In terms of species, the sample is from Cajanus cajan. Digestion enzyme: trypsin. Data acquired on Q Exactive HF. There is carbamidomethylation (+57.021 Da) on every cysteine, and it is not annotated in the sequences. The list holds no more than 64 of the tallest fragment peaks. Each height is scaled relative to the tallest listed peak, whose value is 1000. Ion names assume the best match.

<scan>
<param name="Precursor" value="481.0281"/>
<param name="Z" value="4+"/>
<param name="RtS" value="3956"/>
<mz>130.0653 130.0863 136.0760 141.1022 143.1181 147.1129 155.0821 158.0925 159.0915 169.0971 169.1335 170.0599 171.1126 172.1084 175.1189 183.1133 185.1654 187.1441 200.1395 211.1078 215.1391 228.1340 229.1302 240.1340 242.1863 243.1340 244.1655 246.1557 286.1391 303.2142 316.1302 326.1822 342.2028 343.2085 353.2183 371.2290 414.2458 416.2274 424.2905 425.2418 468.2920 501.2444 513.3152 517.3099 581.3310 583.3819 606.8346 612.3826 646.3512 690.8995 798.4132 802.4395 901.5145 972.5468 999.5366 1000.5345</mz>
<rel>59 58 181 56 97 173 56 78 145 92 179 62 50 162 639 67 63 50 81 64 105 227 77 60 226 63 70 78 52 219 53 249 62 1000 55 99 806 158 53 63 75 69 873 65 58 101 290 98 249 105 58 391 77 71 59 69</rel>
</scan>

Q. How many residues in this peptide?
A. The peptide has 17 residues.

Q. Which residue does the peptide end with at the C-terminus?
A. Arginine, R.

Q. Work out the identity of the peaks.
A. 175.1189 -> y1 +R, 246.1557 -> y2 +A, 343.2085 -> y3 +P, 172.1084 -> y3++, 414.2458 -> y4 +A, 513.3152 -> y5 +V, 612.3826 -> y6 +V, 242.1863 -> b2 +LK, 371.2290 -> b3 +E, 583.3819 -> b5 +LV, 606.8346 -> b10++, 158.0925 -> y1-NH3, 229.1302 -> y2-NH3, 326.1822 -> y3-NH3, 353.2183 -> b3-H2O, 646.3512 -> b11-H2O++, 141.1022 -> internal AP-CO, 143.1181 -> internal VA-CO, 155.0821 -> internal GP, 169.0971 -> internal AP, 171.1126 -> internal VA, 215.1391 -> internal EL-CO, 240.1340 -> internal APA, 243.1340 -> internal EL, 316.1302 -> internal WE, 342.2028 -> internal ELV, 501.2444 -> internal KWEG, 159.0915 -> Imm-W

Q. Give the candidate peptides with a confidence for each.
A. LKELVEKWEGPVVAPAR (99%)